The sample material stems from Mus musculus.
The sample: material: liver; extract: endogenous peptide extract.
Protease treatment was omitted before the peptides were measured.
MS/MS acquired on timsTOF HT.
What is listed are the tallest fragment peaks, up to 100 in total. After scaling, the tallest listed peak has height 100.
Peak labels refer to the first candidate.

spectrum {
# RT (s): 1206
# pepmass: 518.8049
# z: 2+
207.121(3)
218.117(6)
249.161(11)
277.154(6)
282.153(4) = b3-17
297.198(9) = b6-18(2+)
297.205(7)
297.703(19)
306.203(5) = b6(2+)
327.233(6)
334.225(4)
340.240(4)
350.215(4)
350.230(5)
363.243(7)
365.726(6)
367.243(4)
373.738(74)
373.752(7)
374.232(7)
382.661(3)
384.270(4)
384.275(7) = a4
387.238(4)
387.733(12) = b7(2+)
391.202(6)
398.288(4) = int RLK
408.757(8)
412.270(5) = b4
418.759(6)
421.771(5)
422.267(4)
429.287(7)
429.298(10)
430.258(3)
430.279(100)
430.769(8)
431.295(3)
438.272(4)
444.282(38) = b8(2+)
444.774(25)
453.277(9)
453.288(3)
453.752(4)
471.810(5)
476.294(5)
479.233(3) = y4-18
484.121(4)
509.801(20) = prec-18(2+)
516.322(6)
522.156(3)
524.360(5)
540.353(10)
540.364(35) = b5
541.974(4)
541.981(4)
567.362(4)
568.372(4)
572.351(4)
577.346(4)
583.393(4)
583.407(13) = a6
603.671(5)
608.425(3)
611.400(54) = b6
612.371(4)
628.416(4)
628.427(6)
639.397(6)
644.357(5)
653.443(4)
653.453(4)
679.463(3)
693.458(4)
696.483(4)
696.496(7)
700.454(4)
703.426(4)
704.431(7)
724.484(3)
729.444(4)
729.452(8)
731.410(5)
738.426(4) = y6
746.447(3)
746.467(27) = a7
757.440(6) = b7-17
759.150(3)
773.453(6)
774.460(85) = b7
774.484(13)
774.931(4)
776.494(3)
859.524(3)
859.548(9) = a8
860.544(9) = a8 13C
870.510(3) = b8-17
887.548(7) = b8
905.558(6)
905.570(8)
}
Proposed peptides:
  AARLKAYLM [0.99]
Modifications: none; Intensity explained: 37%; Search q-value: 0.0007; Residues the ladder does not order: A1-R3